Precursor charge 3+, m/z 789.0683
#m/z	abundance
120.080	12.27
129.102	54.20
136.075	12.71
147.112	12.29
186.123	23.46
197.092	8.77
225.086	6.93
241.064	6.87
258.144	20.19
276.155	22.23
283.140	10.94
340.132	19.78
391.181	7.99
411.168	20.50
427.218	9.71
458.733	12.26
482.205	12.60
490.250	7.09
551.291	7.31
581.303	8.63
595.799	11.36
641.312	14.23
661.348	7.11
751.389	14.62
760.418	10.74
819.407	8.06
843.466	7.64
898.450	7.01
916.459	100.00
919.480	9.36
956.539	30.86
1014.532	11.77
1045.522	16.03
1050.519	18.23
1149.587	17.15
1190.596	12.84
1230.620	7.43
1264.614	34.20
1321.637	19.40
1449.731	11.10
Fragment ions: y1 +K 147.112 | y2 +E 276.155 | y3 +D 391.181 | y4 +V 490.250 | y7 +SLE 819.407 | y8 +P 916.459 | y8^2+ 458.733 | y10^2+ +GK 551.291 | b2 +C(pyrocam)P 241.064 | b3 +V 340.132 | b4 +A 411.168 | b5 +A 482.205 | b7 +IR 751.389 | b9 +PA 919.480 | b10 +M 1050.519 | b11 +V 1149.587 | b12 +D 1264.614 | b13 +G 1321.637 | b14 +K 1449.731 | b20^2+ 1045.522 | y1-18 129.102 | y2-18 258.144 | y8-18 898.450 | internal-GK 186.123 | internal-PSLE 427.218 | internal-PSLEVD 641.312
Likeliest peptide: C(pyrocam)PVAAIRPAMVDGKPSLEVDEK
How sure: 0.75
Close rivals: something unlisted - 0.25
Observed mass: 2364.183 Da

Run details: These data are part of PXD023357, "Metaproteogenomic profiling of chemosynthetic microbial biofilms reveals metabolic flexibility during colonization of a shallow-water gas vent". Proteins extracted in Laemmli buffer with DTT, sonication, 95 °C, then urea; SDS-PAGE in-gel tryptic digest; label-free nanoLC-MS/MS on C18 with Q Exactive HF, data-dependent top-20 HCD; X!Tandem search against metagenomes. Protein digestion was performed with trypsin.